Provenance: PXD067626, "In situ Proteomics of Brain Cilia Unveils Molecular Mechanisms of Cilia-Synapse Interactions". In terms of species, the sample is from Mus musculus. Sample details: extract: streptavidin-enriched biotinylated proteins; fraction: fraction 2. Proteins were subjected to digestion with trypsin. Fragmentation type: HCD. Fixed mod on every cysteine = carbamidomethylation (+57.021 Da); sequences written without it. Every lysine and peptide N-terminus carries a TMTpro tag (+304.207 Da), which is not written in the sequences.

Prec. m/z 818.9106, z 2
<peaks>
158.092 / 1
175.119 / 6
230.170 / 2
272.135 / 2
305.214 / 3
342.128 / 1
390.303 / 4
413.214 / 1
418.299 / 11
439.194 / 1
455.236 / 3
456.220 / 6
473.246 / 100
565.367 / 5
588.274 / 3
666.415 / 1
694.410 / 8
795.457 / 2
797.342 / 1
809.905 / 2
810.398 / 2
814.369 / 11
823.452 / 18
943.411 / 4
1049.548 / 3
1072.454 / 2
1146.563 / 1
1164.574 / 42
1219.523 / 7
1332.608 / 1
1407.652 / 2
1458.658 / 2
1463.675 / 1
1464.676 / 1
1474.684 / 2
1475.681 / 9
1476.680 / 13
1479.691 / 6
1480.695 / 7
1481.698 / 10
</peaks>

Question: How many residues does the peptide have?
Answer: Number of residues: 11.

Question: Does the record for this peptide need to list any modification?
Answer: Modifications to report: none.

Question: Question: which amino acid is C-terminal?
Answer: Arginine, written R.

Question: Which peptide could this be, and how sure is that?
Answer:
1. LFEEPEDPSNR	0.99

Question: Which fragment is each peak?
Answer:
y1-NH3	158.09
y1	175.12
y2-NH3	272.14
tag ion	305.21
int PED	342.13
a1	390.30
b1	418.30
y4-H2O	455.24
y4-NH3	456.22
y4	473.25
b2	565.37
y5	588.27
a3	666.42
b3	694.41
a4	795.46
y7-NH3	797.34
parent-H2O^2	809.91
parent-NH3^2	810.40
y7	814.37
b4	823.45
y8	943.41
b6	1049.55
y9	1072.45
b7-H2O	1146.56
b7	1164.57
y10	1219.52

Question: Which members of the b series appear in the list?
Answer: b1, b2, b3, b4, b6 and b7.

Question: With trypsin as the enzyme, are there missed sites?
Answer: Count: 0.

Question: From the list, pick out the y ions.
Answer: y1, y4, y5, y7, y8, y9 and y10.